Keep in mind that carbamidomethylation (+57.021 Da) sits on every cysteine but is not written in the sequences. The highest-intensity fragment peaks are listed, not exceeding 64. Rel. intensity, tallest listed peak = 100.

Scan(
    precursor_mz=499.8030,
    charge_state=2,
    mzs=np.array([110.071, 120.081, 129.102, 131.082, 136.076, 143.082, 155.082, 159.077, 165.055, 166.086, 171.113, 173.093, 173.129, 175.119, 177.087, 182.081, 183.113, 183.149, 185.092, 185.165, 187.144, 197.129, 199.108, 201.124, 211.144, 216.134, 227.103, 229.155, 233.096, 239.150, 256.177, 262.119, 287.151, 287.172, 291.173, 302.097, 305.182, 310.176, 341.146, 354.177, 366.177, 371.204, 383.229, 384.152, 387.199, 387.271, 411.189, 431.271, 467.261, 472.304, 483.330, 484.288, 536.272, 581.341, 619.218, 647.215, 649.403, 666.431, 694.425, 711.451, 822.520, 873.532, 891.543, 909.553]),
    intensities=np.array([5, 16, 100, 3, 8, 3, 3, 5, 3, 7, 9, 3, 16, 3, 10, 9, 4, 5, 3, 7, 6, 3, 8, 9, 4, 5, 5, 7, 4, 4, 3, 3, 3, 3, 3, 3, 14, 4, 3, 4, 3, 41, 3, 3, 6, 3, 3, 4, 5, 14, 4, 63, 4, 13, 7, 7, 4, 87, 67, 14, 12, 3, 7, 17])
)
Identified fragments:
- a6+, 666.43
- b6+, 694.43
- b4+, 484.29
- b3+, 371.20
- b8+, 909.55
- y3+, 305.18
- b5+, 581.34
- b7+, 822.52
- y2+, 177.09
- y4-NH3++, 201.12
- b8-H2O+, 891.54
- b4-NH3+, 467.26
- y2-H2O+, 159.08
- b2-NH3+, 239.15
- b3-NH3+, 354.18
- y3-H2O+, 287.17
- b5++, 291.17
- b2+, 256.18
Candidate: RVDLPIKSA
Assignment confidence: 0.99
Close rivals: none close
PTMs: none | Calculated monoisotopic mass: 997.5920 Da | Precursor error: -0.6 ppm | Cleavages seen: 7 of 8 | Protein match: Translocon Sec61/SecY plug domain-containing protein (sec-61.a, O18239) | Residues: 262-270 | Species: Caenorhabditis elegans | Neutral mass: 997.591 Da | Cleavage: one end was not made by the enzyme | Order not fixed by the main ion series: R1-V2

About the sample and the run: The sample comes from Caenorhabditis elegans. Experimental condition: strain: syp-4::ha(ie29); gfp::cosa-1(meIs8); genotype: HA-tagged SYP-4, GFP-tagged COSA-1; material: meiotic nuclei from germline; time: young adult (48 hours after L1); medium: peptone-enriched nematode growth medium with E. coli OP50; treatment: bait: anti-HA antibody (SYP-4::HA); extract: anti-HA immunoprecipitation, in-gel digestion. The proteins were cleaved with chymotrypsin.